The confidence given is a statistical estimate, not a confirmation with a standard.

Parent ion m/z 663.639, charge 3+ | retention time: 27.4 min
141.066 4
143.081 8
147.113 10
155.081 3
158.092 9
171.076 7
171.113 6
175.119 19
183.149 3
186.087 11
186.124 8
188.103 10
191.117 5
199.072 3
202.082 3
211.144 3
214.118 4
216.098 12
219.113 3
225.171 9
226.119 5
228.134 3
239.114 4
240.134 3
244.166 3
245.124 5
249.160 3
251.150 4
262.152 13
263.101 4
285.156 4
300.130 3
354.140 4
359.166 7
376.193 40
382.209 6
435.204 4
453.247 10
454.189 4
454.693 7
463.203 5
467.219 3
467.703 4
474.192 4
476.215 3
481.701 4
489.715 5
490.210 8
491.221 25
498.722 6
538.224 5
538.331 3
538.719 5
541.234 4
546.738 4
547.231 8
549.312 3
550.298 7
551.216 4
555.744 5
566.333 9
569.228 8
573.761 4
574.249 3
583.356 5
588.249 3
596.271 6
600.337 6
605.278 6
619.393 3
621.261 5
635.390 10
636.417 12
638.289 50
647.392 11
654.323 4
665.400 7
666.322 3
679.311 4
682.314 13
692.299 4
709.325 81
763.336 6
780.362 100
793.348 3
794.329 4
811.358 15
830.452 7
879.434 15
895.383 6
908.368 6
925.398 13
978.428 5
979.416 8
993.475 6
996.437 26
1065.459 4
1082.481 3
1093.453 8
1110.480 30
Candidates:
  NTDTHLENANVAAFDNSR, secure
Mods: none
Theoretical neutral mass: 1987.8984 Da
Explained intensity: 76%
Cleavages seen: 14 of 17
Protein match: Protein HBT1 (HBT1, Q07653)
Taxon: Saccharomyces cerevisiae
Neutral mass: 1987.895 Da
Stretches of unproven order: N1-T2, D3-H5
Fragment ions: y7 = 780.36, y6 = 709.33, y5 = 638.29, y3 = 376.19, b10 = 1110.48, b9 = 996.44, y4 = 491.22, y1 = 175.12, y8 = 879.43, b7 = 811.36, y2 = 262.15, b8 = 925.40, b6 = 682.31, b2 = 216.10, int. NA = 186.09, a2 = 188.10, y1-NH3 = 158.09, int. NV-CO = 186.12, b5 = 569.23, b10-NH3 = 1093.45, b10-NH3++ = 547.23, b9-NH3++ = 490.21, b9-NH3 = 979.42, int. AA = 143.08, b8-NH3++ = 454.69, y3-NH3 = 359.17, y9 = 993.48, int. VA = 171.11, b8-NH3 = 908.37, b9++ = 498.72, b11++ = 605.28, y7-NH3 = 763.34, b11-H2O++ = 596.27, int. AF-CO = 191.12, b10++ = 555.74, b9-H2O++ = 489.72, y5-NH3 = 621.26, y2-NH3 = 245.12, b9-H2O = 978.43, b8++ = 463.20, a6 = 654.32, int. NV = 214.12, int. DTH = 354.14, b10-H2O++ = 546.74, b7-NH3 = 794.33, y4-NH3 = 474.19, int. HL = 251.15, int. FD = 263.10, y6-NH3 = 692.30, int. ANV = 285.16, b5-H2O = 551.22, a5 = 541.23, int. TH = 239.11, int. NS = 202.08, b7-H2O = 793.35, int. NAN = 300.13, a10 = 1082.48, b2-NH3 = 199.07, int. AF = 219.11

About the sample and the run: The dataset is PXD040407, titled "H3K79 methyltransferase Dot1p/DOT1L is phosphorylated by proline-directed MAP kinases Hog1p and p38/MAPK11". The sample was sourced from Saccharomyces cerevisiae. Sample details: material: purified Dot1p protein (gel band). Enzyme used for proteolysis: trypsin. MS instrument: Q Exactive HF.